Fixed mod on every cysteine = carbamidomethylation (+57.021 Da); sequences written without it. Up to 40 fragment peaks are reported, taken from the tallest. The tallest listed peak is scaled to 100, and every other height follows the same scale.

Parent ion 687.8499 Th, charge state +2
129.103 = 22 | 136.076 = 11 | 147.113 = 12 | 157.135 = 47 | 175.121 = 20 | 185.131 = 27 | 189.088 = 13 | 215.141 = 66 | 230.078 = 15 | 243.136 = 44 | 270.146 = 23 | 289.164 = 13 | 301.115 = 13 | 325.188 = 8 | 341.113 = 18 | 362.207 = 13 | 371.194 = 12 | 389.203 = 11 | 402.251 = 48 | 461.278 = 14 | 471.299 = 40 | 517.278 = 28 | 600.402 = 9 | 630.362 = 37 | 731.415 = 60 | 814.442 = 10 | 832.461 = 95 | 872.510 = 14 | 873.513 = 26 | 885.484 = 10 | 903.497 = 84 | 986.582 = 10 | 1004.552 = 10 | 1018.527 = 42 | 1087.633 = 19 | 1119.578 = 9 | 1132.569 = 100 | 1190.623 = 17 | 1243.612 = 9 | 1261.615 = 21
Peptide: IENDATTLDLNR
Confidence in the match: 0.99
Modified residues: none
Molecular formula: C56H95N17O23
Precursor mass error: +4.8 ppm
Share of listed intensity explained: 65%
Observed mass: 1373.685 Da
Order not fixed by the main ion series: none
Annotation:
129.103 = 22 none | 136.076 = 11 none | 147.113 = 12 none | 157.135 = 47 none | 175.121 = 20 y1 | 185.131 = 27 none | 189.088 = 13 none | 215.141 = 66 a2 | 230.078 = 15 internal ND | 243.136 = 44 b2 | 270.146 = 23 none | 289.164 = 13 y2 | 301.115 = 13 internal NDA | 325.188 = 8 none | 341.113 = 18 none | 362.207 = 13 none | 371.194 = 12 none | 389.203 = 11 none | 402.251 = 48 y3 | 461.278 = 14 none | 471.299 = 40 none | 517.278 = 28 y4 | 600.402 = 9 none | 630.362 = 37 y5 | 731.415 = 60 y6 | 814.442 = 10 y7-H2O | 832.461 = 95 y7 | 872.510 = 14 none | 873.513 = 26 none | 885.484 = 10 y8-H2O | 903.497 = 84 y8 | 986.582 = 10 none | 1004.552 = 10 none | 1018.527 = 42 y9 | 1087.633 = 19 none | 1119.578 = 9 none | 1132.569 = 100 y10 | 1190.623 = 17 none | 1243.612 = 9 y11-H2O | 1261.615 = 21 y11

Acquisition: The proteins underwent trypsin digestion. The instrument in this experiment was Orbitrap Fusion Lumos; ions were fragmented by HCD.